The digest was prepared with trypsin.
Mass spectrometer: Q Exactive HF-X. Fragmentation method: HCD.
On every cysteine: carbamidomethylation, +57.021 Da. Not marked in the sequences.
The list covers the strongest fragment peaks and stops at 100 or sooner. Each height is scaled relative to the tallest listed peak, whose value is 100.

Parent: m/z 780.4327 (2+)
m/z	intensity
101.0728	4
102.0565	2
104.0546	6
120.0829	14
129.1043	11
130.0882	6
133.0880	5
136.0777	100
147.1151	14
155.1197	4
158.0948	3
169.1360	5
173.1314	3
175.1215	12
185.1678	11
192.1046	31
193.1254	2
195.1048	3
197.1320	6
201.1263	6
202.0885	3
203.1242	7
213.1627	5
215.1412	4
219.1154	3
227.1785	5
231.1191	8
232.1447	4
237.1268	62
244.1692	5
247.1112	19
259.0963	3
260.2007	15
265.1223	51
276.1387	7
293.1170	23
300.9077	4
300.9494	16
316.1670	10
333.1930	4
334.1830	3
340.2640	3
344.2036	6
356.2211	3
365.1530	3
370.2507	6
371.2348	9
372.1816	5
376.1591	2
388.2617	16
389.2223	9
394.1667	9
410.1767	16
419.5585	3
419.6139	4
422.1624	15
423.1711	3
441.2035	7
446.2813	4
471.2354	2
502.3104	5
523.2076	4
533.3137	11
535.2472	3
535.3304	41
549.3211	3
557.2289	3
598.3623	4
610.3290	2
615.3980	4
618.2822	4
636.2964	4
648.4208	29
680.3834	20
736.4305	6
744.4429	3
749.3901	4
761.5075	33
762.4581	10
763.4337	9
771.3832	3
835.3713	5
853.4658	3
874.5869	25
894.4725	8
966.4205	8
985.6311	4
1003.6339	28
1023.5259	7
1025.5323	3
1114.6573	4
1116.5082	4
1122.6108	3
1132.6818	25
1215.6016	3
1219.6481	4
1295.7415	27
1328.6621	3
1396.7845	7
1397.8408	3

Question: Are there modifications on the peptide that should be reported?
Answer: No modification to report.

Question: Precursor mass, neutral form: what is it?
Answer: 1558.851 Da, which is the difference m/z − 1.00728 multiplied by 2.

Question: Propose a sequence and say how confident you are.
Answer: YTYEELLLFQLK, 99%

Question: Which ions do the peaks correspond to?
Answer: 136.08: imm Y, 237.13: a2, 265.12: b2, 535.33: y4, 761.51: y6, 648.42: y5, 1003.63: y8, 1295.74: y10, 874.59: y7, 1132.68: y9, 293.12: int YE, 247.11: b2-H2O, 410.18: b3-H2O, 388.26: y3, 422.16: int YEE, 260.20: y2, 147.12: y1, 120.08: imm F, 129.10: y1-H2O, 394.17: int TYE, 389.22: int LFQ, 371.23: y3-NH3, 276.14: int FQ, 1396.78: y11, 370.25: y3-H2O, 130.09: y1-NH3, 227.18: int LL, 502.31: int LLFQ, 372.18: int EEL, 101.07: imm Q, 1114.66: y9-H2O, 523.21: int TYEE, 985.63: y8-H2O, 1025.53: b8, 259.10: int EE, 557.23: b4, 535.25: int YEEL, 356.22: int ELL, 340.26: int LLL, 102.06: imm E